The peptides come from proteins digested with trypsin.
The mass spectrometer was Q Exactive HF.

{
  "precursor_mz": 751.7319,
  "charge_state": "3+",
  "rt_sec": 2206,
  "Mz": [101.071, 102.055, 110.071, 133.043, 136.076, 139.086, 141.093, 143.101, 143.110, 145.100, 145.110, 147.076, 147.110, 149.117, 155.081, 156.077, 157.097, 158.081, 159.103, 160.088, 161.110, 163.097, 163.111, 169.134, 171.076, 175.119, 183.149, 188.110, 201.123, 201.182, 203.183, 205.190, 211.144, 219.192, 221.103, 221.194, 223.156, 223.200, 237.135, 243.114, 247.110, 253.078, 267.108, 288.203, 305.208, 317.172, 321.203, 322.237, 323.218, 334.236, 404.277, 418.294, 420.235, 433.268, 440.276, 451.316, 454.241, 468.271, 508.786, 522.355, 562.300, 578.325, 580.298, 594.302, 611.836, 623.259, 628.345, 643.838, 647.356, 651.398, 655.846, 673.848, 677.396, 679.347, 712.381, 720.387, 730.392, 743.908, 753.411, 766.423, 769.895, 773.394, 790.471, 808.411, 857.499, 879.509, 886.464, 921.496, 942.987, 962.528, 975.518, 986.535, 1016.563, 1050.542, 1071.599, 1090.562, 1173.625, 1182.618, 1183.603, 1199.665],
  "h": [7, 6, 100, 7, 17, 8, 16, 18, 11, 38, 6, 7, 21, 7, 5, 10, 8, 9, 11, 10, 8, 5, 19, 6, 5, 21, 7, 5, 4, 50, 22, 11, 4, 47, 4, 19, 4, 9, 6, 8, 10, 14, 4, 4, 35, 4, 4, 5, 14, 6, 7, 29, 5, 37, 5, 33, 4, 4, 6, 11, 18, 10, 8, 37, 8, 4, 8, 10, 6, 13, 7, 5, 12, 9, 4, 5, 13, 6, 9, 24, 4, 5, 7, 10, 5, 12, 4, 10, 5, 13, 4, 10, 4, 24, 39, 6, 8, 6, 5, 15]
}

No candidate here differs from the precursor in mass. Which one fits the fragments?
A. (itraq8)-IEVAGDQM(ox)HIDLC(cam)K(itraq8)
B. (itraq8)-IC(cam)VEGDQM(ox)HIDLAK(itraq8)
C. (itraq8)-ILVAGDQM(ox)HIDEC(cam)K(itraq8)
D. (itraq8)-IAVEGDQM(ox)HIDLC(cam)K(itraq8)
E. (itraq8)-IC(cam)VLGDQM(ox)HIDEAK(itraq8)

Chosen: E ((itraq8)-IC(cam)VLGDQM(ox)HIDEAK(itraq8)). The b and y ions that match come to 3 for A, 5 for B, 2 for C, 3 for D and 12 for E.

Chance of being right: 0.99
Fragment annotation: 101.071 = imm(Q), 102.055 = imm(E), 110.071 = imm(H), 133.043 = imm(C(cam)), 418.294 = b1, 451.316 = y1, 508.786 = y6^2, 522.355 = y2, 578.325 = b2, 651.398 = y3, 677.396 = b3, 766.423 = y4, 790.471 = b4, 879.509 = y5, 962.528 = b6, 1016.563 = y6, 1173.625 = b8-CH4SO